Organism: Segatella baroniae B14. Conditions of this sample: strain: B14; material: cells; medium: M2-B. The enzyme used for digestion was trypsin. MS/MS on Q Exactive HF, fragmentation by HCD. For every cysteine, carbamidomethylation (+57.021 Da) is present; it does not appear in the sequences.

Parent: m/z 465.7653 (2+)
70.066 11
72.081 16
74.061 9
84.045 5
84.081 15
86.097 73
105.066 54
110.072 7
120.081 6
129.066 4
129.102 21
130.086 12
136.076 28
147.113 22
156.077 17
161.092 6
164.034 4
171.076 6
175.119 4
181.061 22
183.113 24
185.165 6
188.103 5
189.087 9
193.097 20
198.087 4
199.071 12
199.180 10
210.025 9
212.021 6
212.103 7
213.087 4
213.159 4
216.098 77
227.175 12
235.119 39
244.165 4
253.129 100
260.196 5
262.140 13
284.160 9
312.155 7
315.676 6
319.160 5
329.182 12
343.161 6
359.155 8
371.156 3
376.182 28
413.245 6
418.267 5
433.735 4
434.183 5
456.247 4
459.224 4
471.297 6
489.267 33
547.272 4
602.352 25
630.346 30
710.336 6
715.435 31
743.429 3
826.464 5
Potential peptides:
  SQLIINDK (confidence 99%)
Mods: none; Formula: C40H71N11O14; Calculated mass: 929.5182 Da; Share of listed intensity explained: 44%; Bond coverage: 6 of 7; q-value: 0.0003; Precursor neutral mass: 929.516 Da; Order not shown by the fragments: S1-Q2
Marked peaks:
70.066 11 unknown
72.081 16 unknown
74.061 9 unknown
84.045 5 Imm-Q-NH3
84.081 15 Imm-K-NH3
86.097 73 Imm-L/I
105.066 54 unknown
110.072 7 unknown
120.081 6 unknown
129.066 4 unknown
129.102 21 y1-H2O
130.086 12 y1-NH3
136.076 28 unknown
147.113 22 y1
156.077 17 unknown
161.092 6 unknown
164.034 4 unknown
171.076 6 unknown
175.119 4 unknown
181.061 22 unknown
183.113 24 unknown
185.165 6 unknown
188.103 5 a2
189.087 9 unknown
193.097 20 unknown
198.087 4 b2-H2O
199.071 12 b2-NH3
199.180 10 unknown
210.025 9 unknown
212.021 6 unknown
212.103 7 unknown
213.087 4 unknown
213.159 4 unknown
216.098 77 b2
227.175 12 unknown
235.119 39 unknown
244.165 4 unknown
253.129 100 unknown
260.196 5 unknown
262.140 13 y2
284.160 9 unknown
312.155 7 b3-NH3
315.676 6 unknown
319.160 5 unknown
329.182 12 b3
343.161 6 int IND
359.155 8 y3-NH3
371.156 3 unknown
376.182 28 y3
413.245 6 y7-H2O^2+
418.267 5 unknown
433.735 4 unknown
434.183 5 unknown
456.247 4 int IIND
459.224 4 unknown
471.297 6 unknown
489.267 33 y4
547.272 4 unknown
602.352 25 y5
630.346 30 unknown
710.336 6 unknown
715.435 31 y6
743.429 3 unknown
826.464 5 y7-NH3